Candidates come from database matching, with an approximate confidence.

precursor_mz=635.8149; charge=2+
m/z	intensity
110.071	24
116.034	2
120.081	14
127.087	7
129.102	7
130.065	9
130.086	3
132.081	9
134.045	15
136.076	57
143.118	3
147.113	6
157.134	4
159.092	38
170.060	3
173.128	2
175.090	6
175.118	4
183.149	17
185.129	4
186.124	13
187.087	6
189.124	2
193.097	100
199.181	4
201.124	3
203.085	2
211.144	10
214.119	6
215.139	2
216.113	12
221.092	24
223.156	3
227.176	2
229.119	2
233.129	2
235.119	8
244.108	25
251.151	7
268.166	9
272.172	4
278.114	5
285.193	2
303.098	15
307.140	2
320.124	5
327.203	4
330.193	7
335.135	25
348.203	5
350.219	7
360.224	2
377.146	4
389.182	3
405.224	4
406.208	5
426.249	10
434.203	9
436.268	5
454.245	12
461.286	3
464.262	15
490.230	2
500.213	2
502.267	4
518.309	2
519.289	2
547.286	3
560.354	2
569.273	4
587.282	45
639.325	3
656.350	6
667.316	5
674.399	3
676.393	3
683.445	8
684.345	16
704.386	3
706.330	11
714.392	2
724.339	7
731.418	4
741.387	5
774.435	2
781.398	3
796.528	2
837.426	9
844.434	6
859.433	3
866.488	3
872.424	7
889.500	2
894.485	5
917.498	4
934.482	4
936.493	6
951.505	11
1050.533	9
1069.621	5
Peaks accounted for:
134.045 → y1
320.124 → y2
377.146 → y3
490.230 → y4
587.282 → y5
724.339 → y6
837.426 → y7
936.493 → y8
1050.533 → y9
221.092 → b2
335.135 → b3
434.203 → b4
547.286 → b5
684.345 → b6
781.398 → b7
894.485 → b8
951.505 → b9
116.034 → y1-H2O
569.273 → y5-H2O
706.330 → y6-H2O
667.316 → b6-NH3
934.482 → b9-NH3
193.097 → a2
307.140 → a3
406.208 → a4
519.289 → a5
656.350 → a6
866.488 → a8
183.149 → int(PI-CO)
186.124 → int(NV-CO)
211.144 → int(PI)
214.119 → int(NV)
216.113 → int(GW-CO)
223.156 → int(LH-CO)
235.119 → int(HP)
244.108 → int(GW)
251.151 → int(LH)
268.166 → int(PIG)
278.114 → int(YN)
327.203 → int(NVL)
348.203 → int(LHP)
350.219 → int(VLH)
405.224 → int(HPIG)
454.245 → int(PIGW)
461.286 → int(LHPI)
464.262 → int(NVLH)
110.071 → imm H
136.076 → imm Y
159.092 → imm W
Possible peptides:
* GYNVLHPIGWD, confident
Formula: C60H83N15O16; Calculated monoisotopic mass: 1269.6142 Da; Explained intensity: 73%; Bonds covered: 9 of 10; Cleavage: one end was not made by the enzyme

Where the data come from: The proteins were cleaved with trypsin. Instrument: Orbitrap Exploris 480; fragmentation: HCD.